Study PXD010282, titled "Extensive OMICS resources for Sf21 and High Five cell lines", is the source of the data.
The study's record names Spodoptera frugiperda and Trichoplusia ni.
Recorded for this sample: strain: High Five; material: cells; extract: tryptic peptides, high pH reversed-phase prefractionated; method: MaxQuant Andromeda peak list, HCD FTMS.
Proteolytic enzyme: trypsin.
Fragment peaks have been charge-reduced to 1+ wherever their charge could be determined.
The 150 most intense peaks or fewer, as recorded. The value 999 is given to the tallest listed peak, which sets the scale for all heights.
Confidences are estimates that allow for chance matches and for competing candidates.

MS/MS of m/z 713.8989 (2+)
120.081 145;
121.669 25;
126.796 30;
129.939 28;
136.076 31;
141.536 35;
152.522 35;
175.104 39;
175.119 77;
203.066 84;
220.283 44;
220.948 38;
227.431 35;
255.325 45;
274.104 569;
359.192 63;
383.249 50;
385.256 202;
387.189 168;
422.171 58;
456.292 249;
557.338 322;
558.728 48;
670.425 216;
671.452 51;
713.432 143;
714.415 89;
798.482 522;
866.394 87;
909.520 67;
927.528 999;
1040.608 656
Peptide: SDALLEQLTAPLR
Reliability: 99%
PTMs: none | Bonds covered: 10 of 12 | Observed mass: 1425.783 Da | Residues whose order the peaks leave open: S1-D2, P11-L12
Peak annotations: 175.119 = y1+ | 203.066 = b2+ | 274.104 = b3+ | 359.192 = a4+ | 385.256 = y3+ | 387.189 = b4+ | 456.292 = y4+ | 557.338 = y5+ | 670.425 = y6+ | 798.482 = y7+ | 909.520 = y8-H2O+ | 927.528 = y8+ | 1040.608 = y9+